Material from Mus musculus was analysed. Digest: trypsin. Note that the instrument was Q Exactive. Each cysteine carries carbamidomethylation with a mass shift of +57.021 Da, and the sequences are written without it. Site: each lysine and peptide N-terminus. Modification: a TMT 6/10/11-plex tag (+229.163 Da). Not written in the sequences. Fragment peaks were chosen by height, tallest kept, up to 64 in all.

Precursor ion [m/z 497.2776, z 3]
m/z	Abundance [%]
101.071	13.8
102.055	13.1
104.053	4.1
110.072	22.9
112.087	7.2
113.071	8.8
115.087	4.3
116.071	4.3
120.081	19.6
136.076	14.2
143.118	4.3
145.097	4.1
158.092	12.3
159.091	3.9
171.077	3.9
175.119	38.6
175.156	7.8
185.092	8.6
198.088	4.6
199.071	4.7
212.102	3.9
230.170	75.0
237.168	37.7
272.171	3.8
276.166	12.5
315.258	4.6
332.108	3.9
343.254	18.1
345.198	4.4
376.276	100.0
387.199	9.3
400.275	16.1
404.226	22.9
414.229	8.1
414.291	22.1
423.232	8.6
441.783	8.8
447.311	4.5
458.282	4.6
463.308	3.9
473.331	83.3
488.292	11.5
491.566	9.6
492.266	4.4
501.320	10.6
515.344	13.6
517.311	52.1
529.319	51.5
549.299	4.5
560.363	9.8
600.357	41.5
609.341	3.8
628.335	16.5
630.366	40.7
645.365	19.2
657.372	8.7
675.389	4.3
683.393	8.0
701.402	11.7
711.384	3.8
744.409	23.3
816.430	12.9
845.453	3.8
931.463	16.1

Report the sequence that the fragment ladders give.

The precursor sits at m/z 497.2776 with charge 3+, so the neutral mass is 1488.811 Da.

Take water plus a proton (19.018) as the start and read the y series from the C-terminus:
y1 175.119: +156.101 = R
y2 276.166: +101.047 = T
y3 404.226: +128.060 = Q
y4 517.311: +113.085 = L/I
y5 645.365: +128.054 = Q
Beyond the last y ion, up to the whole peptide (MH+): 844.45 = an unread stretch

b ions, from the N-terminus, starting at a proton (1.007):
b1 343.254: +342.247 = L/I with the terminal +229.16
b2 414.291: +71.037 = A
b3 515.344: +101.053 = T
b4 630.366: +115.022 = D
b5 744.409: +114.043 = N
b6 845.453: +101.044 = T

The matched peptide is LATDNTQLQTR, calculated mass 1488.810 Da. Caveat: nothing in these steps tells L from I.

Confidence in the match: confident
Fragment matches:
* 101.071 = imm. Q
* 112.087 = imm. R-NH3
* 158.092 = y1-NH3
* 175.119 = y1
* 230.170 = cleaved tag
* 276.166 = y2
* 315.258 = a1
* 343.254 = b1
* 387.199 = y3-NH3
* 404.226 = y3
* 414.291 = b2
* 515.344 = b3
* 517.311 = y4
* 628.335 = y5-NH3
* 630.366 = b4
* 645.365 = y5
* 744.409 = b5
* 845.453 = b6